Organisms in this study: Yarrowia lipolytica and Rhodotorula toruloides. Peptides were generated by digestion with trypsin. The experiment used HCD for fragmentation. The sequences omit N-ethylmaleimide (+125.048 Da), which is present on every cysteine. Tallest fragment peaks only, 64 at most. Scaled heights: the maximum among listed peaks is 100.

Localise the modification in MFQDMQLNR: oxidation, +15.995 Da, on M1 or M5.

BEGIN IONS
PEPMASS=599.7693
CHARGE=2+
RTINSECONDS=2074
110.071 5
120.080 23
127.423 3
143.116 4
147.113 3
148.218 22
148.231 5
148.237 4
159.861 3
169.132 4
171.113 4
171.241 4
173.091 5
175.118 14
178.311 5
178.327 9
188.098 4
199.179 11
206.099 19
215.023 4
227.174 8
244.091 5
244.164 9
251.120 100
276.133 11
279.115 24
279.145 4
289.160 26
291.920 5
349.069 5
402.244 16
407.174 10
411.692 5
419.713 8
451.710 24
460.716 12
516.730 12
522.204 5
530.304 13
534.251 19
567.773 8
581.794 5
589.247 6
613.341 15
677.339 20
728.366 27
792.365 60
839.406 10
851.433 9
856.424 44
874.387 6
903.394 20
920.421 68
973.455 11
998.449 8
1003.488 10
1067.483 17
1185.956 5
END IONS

Checked against b2 at 279.115, y6 at 792.365 and y7 at 920.421: M5 fits, no fit for M1. The answer is M5, corresponding to MFQDM[Oxidation]QLNR.

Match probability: 0.99
Labelled peaks: 120.080 is immonium F, 175.118 is y1, 244.091 is QD internal, 251.120 is a2, 276.133 is FQ internal, 279.115 is b2, 289.160 is y2, 402.244 is y3, 407.174 is b3, 451.710 is y7-H2O(2+), 460.716 is y7(2+), 522.204 is b4, 530.304 is y4, 534.251 is y8(2+), 567.773 is prec-CH4SO(2+), 613.341 is y5-CH4SO, 677.339 is y5, 728.366 is y6-CH4SO, 792.365 is y6, 856.424 is y7-CH4SO, 903.394 is y7-NH3, 920.421 is y7, 1003.488 is y8-CH4SO, 1067.483 is y8